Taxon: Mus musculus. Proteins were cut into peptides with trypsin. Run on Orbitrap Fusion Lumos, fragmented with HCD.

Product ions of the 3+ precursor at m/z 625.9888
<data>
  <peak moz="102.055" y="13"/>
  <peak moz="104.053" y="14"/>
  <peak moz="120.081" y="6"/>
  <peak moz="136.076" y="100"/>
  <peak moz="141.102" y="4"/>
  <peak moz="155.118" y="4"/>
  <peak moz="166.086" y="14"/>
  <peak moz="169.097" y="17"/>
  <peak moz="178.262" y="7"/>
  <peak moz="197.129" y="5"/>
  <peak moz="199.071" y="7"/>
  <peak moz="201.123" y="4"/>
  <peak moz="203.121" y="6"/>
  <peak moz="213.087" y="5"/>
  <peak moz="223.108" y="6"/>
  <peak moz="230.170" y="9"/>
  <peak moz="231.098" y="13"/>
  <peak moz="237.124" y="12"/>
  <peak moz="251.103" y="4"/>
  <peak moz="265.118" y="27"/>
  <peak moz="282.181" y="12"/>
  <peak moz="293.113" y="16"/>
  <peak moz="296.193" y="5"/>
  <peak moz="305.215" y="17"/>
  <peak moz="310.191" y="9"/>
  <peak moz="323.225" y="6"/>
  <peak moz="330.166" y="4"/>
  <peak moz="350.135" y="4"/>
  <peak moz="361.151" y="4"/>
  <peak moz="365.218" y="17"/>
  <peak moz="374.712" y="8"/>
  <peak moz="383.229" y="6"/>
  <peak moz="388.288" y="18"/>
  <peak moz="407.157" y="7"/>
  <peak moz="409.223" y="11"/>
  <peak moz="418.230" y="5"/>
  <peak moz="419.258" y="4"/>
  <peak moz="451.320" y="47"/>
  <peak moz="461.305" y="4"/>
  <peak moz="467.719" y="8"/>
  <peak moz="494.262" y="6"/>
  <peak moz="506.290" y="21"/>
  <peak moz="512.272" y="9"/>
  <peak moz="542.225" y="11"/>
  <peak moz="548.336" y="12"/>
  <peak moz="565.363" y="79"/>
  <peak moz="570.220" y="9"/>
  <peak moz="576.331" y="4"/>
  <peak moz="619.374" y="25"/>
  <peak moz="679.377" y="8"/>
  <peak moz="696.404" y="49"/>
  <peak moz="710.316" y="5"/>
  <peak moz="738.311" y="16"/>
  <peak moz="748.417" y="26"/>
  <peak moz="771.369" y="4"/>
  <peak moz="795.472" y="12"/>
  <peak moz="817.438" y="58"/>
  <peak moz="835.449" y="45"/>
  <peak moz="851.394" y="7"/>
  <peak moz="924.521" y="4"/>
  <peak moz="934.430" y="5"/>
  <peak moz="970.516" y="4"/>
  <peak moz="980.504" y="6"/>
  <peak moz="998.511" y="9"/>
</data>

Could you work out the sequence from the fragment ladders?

With a charge of 3+, the precursor at m/z 625.9888 amounts to 1874.945 Da as a neutral molecule.

Beginning at water plus a proton (19.018), read the y ions from the C-terminus:
y1 451.320: +432.302 = K(+304.21)
y2 565.363: +114.043 = N
y3 696.404: +131.041 = M
y4 795.472: +99.068 = V
y5 924.521: +129.049 = E
Remainder from the last y ion to MH+: 951.43 = a gap, left open

The b-ion series, read from the N-terminus, with a start of 1.007 (one proton):
b2 293.113: +292.106 = possibly E + Y
b3 350.135: +57.022 = G
b4 407.157: +57.022 = G
b5 570.220: +163.063 = Y
b7 738.311: +168.091 = possibly A + P
b8 851.394: +113.083 = L/I

Across the two ladders, b 851.394 to the complement of y 924.521: 101.04 = T

So far the sequence reads [gap 292.106]GGY[gap 168.091]LTEVMNK[TMTpro], with masses in place of the unread parts. L = Leu or Ile.

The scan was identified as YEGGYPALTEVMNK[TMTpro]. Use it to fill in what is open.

- YE: calculated 292.106, observed 292.106
- PA: calculated 168.090, observed 168.091
Calculated mass 1874.941 Da; observed 1874.945 Da.

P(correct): 0.99
Peak assignments: 136.08 Y immonium; 565.36 y2; 696.40 y3; 451.32 y1; 265.12 a2; 305.22 intact tag; 169.10 internal PA; 738.31 b7; 293.11 b2; 104.05 M immonium; 231.10 internal TE; 102.06 E immonium; 548.34 y2-NH3; 795.47 y4; 282.18 internal PAL; 542.23 a5; 512.27 internal PALTE; 570.22 b5; 679.38 y3-NH3; 851.39 b8; 407.16 b4; 383.23 internal PALT; 710.32 a7; 213.09 internal TE-H2O; 934.43 b9-H2O; 330.17 internal TEV; 141.10 internal PA-CO; 350.14 b3; 924.52 y5